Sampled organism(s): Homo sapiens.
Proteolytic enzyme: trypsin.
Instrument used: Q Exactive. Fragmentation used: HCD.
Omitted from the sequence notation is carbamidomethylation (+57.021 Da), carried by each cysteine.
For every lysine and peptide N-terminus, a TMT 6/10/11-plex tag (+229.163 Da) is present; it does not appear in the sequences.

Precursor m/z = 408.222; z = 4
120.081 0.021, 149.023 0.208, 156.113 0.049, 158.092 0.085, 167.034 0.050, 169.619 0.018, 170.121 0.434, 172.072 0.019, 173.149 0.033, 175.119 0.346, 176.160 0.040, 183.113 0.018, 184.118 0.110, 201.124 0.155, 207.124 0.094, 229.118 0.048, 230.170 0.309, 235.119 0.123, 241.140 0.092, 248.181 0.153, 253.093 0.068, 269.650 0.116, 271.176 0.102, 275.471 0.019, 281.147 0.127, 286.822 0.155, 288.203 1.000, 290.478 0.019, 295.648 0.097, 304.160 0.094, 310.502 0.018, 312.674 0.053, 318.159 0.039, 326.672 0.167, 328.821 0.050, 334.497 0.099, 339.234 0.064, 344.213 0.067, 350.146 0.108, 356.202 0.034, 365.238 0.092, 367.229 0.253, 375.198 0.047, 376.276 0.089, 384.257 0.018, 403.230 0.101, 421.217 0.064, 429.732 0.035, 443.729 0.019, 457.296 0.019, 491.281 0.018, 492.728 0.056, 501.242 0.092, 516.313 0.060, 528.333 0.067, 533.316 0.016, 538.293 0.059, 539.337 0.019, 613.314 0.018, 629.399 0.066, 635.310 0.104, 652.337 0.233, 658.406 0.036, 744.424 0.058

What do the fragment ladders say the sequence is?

The neutral mass of the precursor (m/z 408.222, 4+) is 1628.859 Da.

We read the y series from the C-terminus, starting from water plus a proton (19.018):
y1 175.119: +156.101 = R
y2 288.203: +113.084 = L/I
y3 403.230: +115.027 = D
y4 516.313: +113.083 = L/I
y5 629.399: +113.086 = L/I
y6 744.424: +115.025 = D
The whole peptide (MH+) lies 885.44 above the last y ion, matching a stretch of undetermined residues

b ions in order from the N-terminus, measured from a proton (1.007):
b1 367.229: +366.222 = H with the terminal +229.16
b3 538.293: +171.064 = perhaps G + N (order unknown)
b4 652.337: +114.044 = N

Joining the ladders at b 652.337 and y 744.424: 234.11 = perhaps A + Y, or F + S, or H + P (order unknown)

Partial sequence: H<171.064>N<234.11>DLLDLR. L = Leu or Ile.

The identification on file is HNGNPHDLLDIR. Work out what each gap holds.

- NG: calculated 171.064, observed 171.064
- PH: calculated 234.112, observed 234.11
Calculated mass 1628.859 Da; observed 1628.859 Da.

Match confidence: 0.99
Fragment matches: 158.092 (y1-NH3); 172.072 (internal NG); 175.119 (y1); 184.118 (b1^2); 201.124 (internal DL-CO); 207.124 (internal PH-CO); 229.118 (internal DL); 230.170 (whole tag); 235.119 (internal PH); 241.140 (b2^2); 253.093 (internal HD); 269.650 (b3^2); 271.176 (y2-NH3); 288.203 (y2); 318.159 (b4-NH3^2); 326.672 (b4^2); 334.497 (b7^3); 339.234 (a1); 350.146 (internal PHD); 367.229 (b1); 375.198 (b5^2); 403.230 (y3); 443.729 (b6^2); 492.728 (b7-NH3^2); 501.242 (b7^2); 516.313 (y4); 538.293 (b3); 629.399 (y5); 635.310 (b4-NH3); 652.337 (b4); 744.424 (y6)